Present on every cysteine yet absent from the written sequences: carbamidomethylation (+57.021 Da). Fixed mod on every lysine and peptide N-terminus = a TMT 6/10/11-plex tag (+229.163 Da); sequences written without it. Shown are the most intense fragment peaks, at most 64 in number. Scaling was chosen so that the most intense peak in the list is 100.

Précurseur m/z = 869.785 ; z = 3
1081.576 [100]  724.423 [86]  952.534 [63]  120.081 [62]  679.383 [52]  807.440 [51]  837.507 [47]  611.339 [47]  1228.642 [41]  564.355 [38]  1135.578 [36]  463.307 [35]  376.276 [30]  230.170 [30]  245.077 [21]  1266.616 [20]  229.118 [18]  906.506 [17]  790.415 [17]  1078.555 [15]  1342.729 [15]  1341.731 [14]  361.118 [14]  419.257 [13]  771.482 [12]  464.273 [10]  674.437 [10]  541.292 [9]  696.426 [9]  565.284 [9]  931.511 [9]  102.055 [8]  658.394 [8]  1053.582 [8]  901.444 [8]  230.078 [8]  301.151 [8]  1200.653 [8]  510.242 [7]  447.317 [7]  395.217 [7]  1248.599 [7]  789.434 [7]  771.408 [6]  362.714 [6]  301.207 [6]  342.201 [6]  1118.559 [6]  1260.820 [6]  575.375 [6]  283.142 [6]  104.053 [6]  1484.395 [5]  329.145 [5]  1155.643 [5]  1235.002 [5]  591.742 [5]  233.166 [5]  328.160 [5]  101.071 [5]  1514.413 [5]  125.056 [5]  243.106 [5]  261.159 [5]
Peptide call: AYFILDEFLMGGDVQDTSK [0.99]
Chemical formula: C113[13C]8H185N23[15N]2O36S
Theoretical neutral mass: 2606.3344 Da
Order not fixed by the main ion series: G12-D13
What each peak is: 101.071 -> immonium Q, 102.055 -> immonium E, 104.053 -> immonium M, 120.081 -> immonium F, 229.118 -> internal LD, 230.078 -> internal GGD, 230.170 -> intact tag, 233.166 -> internal FI-CO, 245.077 -> internal DE, 261.159 -> internal FI, 301.207 -> b1, 329.145 -> internal GGDV, 342.201 -> internal ILD, 361.118 -> internal MGGD, 376.276 -> y1, 395.217 -> y5-H2O(2+), 463.307 -> y2, 464.273 -> b2, 564.355 -> y3, 611.339 -> b3, 679.383 -> y4, 696.426 -> a4, 724.423 -> b4, 789.434 -> y5-H2O, 790.415 -> y5-NH3, 807.440 -> y5, 837.507 -> b5, 906.506 -> y6, 952.534 -> b6, 1053.582 -> a7, 1078.555 -> y8, 1081.576 -> b7, 1118.559 -> y9-NH3, 1135.578 -> y9, 1200.653 -> a8, 1228.642 -> b8, 1248.599 -> y10-H2O, 1266.616 -> y10, 1341.731 -> b9, 1342.729 -> b9+i

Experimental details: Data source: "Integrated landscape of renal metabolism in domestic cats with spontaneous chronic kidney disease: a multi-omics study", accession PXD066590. Sample species: Felis catus. Conditions of this sample: material: kidney medulla. Proteins were subjected to digestion with trypsin. Instrument for these spectra: Orbitrap Fusion Lumos.